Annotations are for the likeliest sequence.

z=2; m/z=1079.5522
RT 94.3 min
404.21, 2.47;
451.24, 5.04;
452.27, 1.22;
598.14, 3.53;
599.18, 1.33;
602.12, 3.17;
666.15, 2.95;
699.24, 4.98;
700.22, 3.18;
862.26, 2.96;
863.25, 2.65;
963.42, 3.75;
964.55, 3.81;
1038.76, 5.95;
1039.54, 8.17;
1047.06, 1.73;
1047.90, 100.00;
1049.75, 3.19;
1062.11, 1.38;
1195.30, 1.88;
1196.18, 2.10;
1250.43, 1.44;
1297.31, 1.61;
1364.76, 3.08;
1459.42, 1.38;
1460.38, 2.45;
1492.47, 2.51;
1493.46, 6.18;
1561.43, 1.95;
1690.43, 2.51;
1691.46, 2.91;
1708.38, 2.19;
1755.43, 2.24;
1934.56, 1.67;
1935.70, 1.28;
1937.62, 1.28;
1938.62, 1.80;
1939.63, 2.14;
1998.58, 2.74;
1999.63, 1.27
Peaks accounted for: 451.24 = y1 +K[+304.2071], 598.14 = y2 +F, 699.24 = y3 +T, 862.26 = y4 +Y, 963.42 = y5 +T, 1492.47 = y10, 404.21 = b1 +[+304.2071]-V, 666.15 = b3 +M[+15.9949]D, 1195.30 = b8, 1459.42 = b10 +TY, 1690.43 = b12-NH3, 1039.54 = a7, 452.27 = y1 isotope, 599.18 = y2 isotope, 1691.46 = b12-NH3 isotope
Proposed sequence: [+304.2071]-VM[+15.9949]DENSAQTYTFK[+304.2071]
Chance of being right: 90%
PTMs: a TMTpro tag on the N-terminus, oxidation on M2 and a TMTpro tag on K13
Molecular formula: C82[13C]14H150N18[15N]4O31S
Monoisotopic mass: 2157.0909 Da
Backbone bonds with an ion: 7 of 12
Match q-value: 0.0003
Precursor neutral mass: 2157.090 Da

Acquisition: Derived from Bacillus phage SPO1. Conditions of this sample: material: phage-infected cell lysate; extract: soluble protein after heat treatment (PISA); multiplexed conditions: buffer control, 3′3′-cGAMP 200 µM, 3′3′-cGG 200 µM; heat gradient 48–58 °C. Proteins were proteolysed with trypsin. The fragmentation method was CID, and the measurements were made on Orbitrap Eclipse. Fragments were measured at unit resolution, so match them within 0.5 m/z.